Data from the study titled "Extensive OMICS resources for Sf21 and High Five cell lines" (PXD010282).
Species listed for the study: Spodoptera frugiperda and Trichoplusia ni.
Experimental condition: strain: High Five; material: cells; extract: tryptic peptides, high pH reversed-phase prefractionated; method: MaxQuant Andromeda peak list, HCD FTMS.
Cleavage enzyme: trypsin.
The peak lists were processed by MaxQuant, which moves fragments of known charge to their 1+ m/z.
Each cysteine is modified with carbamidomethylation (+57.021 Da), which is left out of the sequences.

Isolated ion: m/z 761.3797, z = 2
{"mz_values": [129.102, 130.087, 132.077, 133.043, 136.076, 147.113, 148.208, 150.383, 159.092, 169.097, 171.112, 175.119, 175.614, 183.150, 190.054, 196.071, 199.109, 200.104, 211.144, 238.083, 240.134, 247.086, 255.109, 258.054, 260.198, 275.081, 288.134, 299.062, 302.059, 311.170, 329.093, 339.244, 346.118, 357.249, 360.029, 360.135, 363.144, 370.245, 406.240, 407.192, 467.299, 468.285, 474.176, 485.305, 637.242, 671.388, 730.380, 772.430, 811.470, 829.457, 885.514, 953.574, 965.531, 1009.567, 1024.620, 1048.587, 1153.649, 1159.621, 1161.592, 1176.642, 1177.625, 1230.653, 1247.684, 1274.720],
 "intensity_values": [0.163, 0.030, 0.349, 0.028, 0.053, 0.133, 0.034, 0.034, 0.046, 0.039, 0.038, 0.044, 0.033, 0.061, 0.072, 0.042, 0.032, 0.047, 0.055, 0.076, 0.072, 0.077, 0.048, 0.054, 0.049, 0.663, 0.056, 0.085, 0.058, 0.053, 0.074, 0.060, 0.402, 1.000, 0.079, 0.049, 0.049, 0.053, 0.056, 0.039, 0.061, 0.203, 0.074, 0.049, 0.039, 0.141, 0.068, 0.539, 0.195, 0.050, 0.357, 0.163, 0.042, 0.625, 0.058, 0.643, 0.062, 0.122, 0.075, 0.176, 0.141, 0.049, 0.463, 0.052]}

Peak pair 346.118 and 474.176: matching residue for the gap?
Gap of 128.058 observed, consistent with residue mass 128.059 for glutamine (Q).

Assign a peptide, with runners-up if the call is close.
1. NCAQYITWQPLK, almost certain, 99%

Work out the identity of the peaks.
y1-H2O 129.102
y1-NH3 130.087
imm(C(cam)) 133.043
imm(Y) 136.076
y1 147.113
imm(W) 159.092
internal PL-CO 183.150
internal AQ 200.104
internal PL 211.144
a2 247.086
b2-NH3 258.054
y2 260.198
b2 275.081
internal TW 288.134
b3-NH3 329.093
b3 346.118
y3 357.249
internal CAQ 360.135
y4-H2O 467.299
y4-NH3 468.285
b4 474.176
y4 485.305
b5 637.242
y5 671.388
y6 772.430
y7 885.514
y8 1048.587
y9-NH3 1159.621
y9 1176.642
y10-NH3 1230.653
y10 1247.684

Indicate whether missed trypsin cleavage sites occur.
None were missed.

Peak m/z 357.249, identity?
For m/z 357.249, the assignment is y3: the last 3 residues (PLK), charge 1+.

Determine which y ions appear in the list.
y1, y2, y3, y4, y5, y6, y7, y8, y9 and y10.